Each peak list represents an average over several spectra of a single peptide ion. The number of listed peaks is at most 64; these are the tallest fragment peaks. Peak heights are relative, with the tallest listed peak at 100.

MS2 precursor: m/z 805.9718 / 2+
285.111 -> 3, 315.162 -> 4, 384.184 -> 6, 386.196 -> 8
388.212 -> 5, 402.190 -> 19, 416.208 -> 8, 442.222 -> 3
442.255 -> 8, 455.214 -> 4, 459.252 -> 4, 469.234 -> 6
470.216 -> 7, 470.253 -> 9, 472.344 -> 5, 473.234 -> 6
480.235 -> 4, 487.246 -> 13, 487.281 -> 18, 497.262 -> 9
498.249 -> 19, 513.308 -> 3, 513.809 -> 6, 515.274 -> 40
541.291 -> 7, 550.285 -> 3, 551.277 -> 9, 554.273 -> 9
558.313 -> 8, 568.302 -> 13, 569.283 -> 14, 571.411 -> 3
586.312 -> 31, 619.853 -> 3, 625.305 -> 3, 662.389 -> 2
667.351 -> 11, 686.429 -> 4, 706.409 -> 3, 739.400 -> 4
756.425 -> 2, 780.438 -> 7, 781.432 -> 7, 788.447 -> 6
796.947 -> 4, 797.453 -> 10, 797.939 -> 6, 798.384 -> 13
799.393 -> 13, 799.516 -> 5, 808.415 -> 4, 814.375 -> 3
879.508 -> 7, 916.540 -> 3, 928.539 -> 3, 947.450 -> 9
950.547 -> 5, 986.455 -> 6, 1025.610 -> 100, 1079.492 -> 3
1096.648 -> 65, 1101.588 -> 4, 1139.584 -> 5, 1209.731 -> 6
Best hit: VTSNIAPELDVLIVK 99%
Mods: none; Chemical formula: C73H127N17O23; Calculated mass: 1609.9291 Da; Matched intensity: 68%; Backbone bonds with an ion: 9 of 14; Residues whose order the peaks leave open: T2-S3, P7-E8, L12-K15
Annotated peaks: 315.162 [SNI internal]; 384.184 [b4-H2O]; 386.196 [SNIA internal]; 402.190 [b4]; 416.208 [TSNI internal]; 455.214 [PELD internal]; 472.344 [y4]; 487.281 [a5]; 497.262 [b5-H2O]; 498.249 [b5-NH3]; 513.308 [y9++]; 515.274 [b5]; 554.273 [PELDV internal]; 558.313 [a6]; 568.302 [b6-H2O]; 569.283 [b6-NH3]; 571.411 [y5]; 586.312 [b6]; 662.389 [y12++]; 667.351 [PELDVL internal]; 686.429 [y6]; 756.425 [y14++]; 796.947 [p-H2O++]; 797.453 [p-NH3++]; 799.516 [y7]; 1025.610 [y9]; 1096.648 [y10]; 1139.584 [b11]; 1209.731 [y11]

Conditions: The specimen is from Zea mays. Fragmentation type: CID.